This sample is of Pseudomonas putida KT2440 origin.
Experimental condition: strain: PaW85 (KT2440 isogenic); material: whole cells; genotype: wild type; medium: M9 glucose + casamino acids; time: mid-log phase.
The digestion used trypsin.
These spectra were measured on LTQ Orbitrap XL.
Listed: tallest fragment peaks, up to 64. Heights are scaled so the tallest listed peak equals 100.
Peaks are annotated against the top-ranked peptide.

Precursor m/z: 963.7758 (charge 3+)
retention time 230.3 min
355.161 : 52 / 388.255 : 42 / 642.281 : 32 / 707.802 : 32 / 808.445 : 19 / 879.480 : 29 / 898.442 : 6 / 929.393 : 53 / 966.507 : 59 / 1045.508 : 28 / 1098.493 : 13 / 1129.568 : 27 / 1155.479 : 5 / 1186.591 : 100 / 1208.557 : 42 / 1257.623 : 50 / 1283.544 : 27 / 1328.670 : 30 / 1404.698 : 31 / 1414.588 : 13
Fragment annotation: internal-PEQ (355.16); y4 (388.26); y7 (808.45); y8 (879.48); b11 (929.39); y9 (966.51); y10 (1129.57); b13 (1155.48); y11 (1186.59); y12 (1257.62); b14 (1283.54); y13 (1328.67); b15 (1414.59)
Potential peptides:
* ELGGAGGDGTNPEQMFAAGYSAC(+57.02)FIGALK | probable, 90%
Modified residues: carbamidomethylation on C23
Calculated monoisotopic mass: 2888.3109 Da
Bond coverage: 12 of 28
From protein: Organic hydroperoxide resistance protein (ohr, Q88LR9)
Protein's organism: Pseudomonas putida
Order taken from the database: E1-N11, P12-E13, C23-I25, G26-K29